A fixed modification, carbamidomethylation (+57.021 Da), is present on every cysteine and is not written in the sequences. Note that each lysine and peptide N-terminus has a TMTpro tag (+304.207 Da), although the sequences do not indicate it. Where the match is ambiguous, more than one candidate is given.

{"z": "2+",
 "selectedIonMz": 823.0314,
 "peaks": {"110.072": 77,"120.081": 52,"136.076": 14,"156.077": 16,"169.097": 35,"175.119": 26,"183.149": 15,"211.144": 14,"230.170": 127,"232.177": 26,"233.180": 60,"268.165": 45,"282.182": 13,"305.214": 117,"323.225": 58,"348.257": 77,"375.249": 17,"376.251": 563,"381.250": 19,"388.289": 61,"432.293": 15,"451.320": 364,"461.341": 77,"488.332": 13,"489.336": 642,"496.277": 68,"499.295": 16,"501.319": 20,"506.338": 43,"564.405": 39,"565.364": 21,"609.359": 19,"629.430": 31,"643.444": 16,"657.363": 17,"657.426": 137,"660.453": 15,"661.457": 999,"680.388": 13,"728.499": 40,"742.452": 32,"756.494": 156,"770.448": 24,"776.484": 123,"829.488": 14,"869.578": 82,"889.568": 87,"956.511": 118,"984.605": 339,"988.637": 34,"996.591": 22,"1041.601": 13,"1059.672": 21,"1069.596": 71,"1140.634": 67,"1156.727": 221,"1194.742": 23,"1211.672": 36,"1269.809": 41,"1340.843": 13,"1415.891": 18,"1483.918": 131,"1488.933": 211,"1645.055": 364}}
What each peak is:
| m/z | ion |
|---|---|
| 169.097 | int PA |
| 183.149 | int LP-CO |
| 211.144 | int LP |
| 268.165 | int PAV |
| 282.182 | int LPA |
| 305.214 | tag ion |
| 348.257 | a1 |
| 376.251 | b1 |
| 381.250 | int LPAV |
| 451.320 | y1 |
| 461.341 | a2 |
| 489.336 | b2 |
| 496.277 | int PAVLD |
| 564.405 | y2 |
| 629.430 | a4 |
| 643.444 | y3-H2O |
| 657.426 | b4 |
| 661.457 | y3 |
| 728.499 | a5 |
| 756.494 | b5 |
| 776.484 | y4 |
| 869.578 | b6 |
| 889.568 | y5 |
| 984.605 | b7 |
| 988.637 | y6 |
| 1059.672 | y7 |
| 1156.727 | y8 |
| 1194.742 | b9 |
| 1269.809 | y9 |
| 1645.055 | precursor |
Candidate: ALPAVLDPLK
Probability correct: 0.99
Mods: only the fixed ones
Monoisotopic mass: 1644.0471 Da
Error: +0.7 ppm
Share of listed intensity explained: 76%
Cleavages seen: 9 of 9
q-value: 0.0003
Protein: RNA polymerase II subunit B1 CTD phosphatase RPAP2 homolog (RPAP2, A0A9F2WER2)
Location: 501-510
Organism: Python bivittatus

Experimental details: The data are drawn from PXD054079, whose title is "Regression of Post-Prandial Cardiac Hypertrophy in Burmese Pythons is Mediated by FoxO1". The analysed material came from Python bivittatus. Experimental condition: material: heart ventricle tissue; mixed: pooled feeding timepoints (TMT multiplex). Peptides were produced with trypsin as the protease. Acquisition was done on Q Exactive HF-X. Where isotope peaks gave a fragment's charge, it was converted to its singly charged m/z.